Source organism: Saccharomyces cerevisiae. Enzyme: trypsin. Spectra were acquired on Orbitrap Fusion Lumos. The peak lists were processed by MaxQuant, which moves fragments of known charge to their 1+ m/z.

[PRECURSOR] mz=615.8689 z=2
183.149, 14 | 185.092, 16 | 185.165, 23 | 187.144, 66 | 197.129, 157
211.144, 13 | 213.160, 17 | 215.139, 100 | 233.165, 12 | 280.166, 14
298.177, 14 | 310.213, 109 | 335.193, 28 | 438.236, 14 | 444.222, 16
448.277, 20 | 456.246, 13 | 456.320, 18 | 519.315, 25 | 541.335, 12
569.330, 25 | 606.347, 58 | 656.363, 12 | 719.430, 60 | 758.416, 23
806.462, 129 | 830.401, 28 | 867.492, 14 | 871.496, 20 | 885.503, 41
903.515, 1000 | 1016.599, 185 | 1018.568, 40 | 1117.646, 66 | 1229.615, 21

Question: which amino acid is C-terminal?
Lysine, K.

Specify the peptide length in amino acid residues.
It has 12 residues.

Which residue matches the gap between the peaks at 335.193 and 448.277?
The residue matching the gap of 113.084 is leucine or isoleucine (L/I), residue mass 113.084.

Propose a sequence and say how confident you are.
{"ITLPSLSALSTK": "very high, 99%"}

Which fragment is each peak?
903.515 (y9), 1016.599 (y10), 197.129 (b2-H2O), 806.462 (y8), 310.213 (b3-H2O), 215.139 (b2), 187.144 (a2), 1117.646 (y11), 719.430 (y7), 606.347 (y6), 885.503 (y9-H2O), 335.193 (y3), 519.315 (y5), 569.330 (int(PSLSAL)), 448.277 (y4), 185.092 (int(PS)), 298.177 (int(LPS)), 183.149 (int(LP-CO)), 280.166 (int(LPS-H2O)), 211.144 (int(LP)), 456.246 (int(PSLSA))